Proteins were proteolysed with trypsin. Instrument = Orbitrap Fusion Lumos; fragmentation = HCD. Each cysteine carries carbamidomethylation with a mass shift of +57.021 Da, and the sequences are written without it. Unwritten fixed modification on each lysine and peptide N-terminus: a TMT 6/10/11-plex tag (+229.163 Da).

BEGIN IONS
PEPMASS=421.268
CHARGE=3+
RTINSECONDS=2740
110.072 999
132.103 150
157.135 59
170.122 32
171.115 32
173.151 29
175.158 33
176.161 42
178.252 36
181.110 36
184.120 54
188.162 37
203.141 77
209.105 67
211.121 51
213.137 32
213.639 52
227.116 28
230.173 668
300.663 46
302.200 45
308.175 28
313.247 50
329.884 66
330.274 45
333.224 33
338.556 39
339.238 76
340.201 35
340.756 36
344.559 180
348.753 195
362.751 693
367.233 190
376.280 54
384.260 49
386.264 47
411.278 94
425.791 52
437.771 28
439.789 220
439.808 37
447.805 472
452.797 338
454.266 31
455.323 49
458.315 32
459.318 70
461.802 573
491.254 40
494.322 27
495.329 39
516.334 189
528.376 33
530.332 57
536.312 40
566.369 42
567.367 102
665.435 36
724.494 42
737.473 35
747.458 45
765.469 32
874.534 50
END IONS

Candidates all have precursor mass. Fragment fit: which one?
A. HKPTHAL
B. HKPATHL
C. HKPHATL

Option A.

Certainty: fairly high, 95%
Peak assignments: 110.072 is immonium H | 132.103 is y_1 | 181.110 is internal HA-CO | 184.120 is b_1++ | 203.141 is y_2 | 209.105 is internal HA | 230.173 is cleaved tag | 339.238 is a_1 | 340.201 is y_3 | 362.751 is b_2++ | 367.233 is b_1 | 411.278 is b_3++ | 452.797 is b_4-H2O++ | 455.323 is internal KP | 461.802 is b_4++ | 530.332 is b_5++ | 724.494 is b_2